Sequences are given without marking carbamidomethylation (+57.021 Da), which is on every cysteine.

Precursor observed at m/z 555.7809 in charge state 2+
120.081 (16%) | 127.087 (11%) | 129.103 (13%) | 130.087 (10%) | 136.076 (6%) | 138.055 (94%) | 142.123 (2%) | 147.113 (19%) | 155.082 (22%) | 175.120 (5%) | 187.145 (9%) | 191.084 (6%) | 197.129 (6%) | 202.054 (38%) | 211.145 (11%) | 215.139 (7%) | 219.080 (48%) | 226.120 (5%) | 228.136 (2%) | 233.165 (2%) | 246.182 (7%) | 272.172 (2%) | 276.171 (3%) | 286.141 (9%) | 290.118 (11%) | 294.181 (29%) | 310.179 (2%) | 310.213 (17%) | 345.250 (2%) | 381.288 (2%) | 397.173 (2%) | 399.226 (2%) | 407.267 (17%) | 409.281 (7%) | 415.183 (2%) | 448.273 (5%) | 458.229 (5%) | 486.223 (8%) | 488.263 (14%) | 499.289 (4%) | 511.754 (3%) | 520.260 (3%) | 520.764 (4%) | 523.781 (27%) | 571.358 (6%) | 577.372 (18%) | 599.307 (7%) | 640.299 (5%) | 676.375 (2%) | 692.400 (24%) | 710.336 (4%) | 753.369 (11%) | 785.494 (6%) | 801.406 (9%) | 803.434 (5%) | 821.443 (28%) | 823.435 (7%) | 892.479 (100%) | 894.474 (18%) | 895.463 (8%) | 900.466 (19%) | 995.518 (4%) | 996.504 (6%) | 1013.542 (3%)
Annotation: 147.113: y1 +K, 294.181: y2 +F, 407.267: y3 +L, 577.372: y5 +GL, 692.400: y6 +D, 821.443: y7 +E, 892.479: y8 +A, 520.260: y9^2 +M(ox), 219.080: b2 +AM(ox), 290.118: b3 +A, 129.103: y1-18, 130.087: y1-17, 276.171: y2-18, 803.434: y7-18, 488.263: y9-64^2, 155.082: b2-64, 226.120: b3-64, 640.299: b7-64, 191.084: a2, 523.781: parent-64^2, 286.141: int DGL, 399.226: int DGLL, 415.183: int EDGL, 120.081: Imm-F
Call: AM(ox)AEDGLLFK (confident, 99%)
PTMs: oxidation on M2 | Chemical formula: C49H79N11O16S | Calculated mass: 1109.5427 Da | Precursor error: +4.1 ppm | Explained intensity: 54% | Backbone bonds with an ion: 8 of 9

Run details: Sample from Homo sapiens. MS/MS fragmentation: HCD.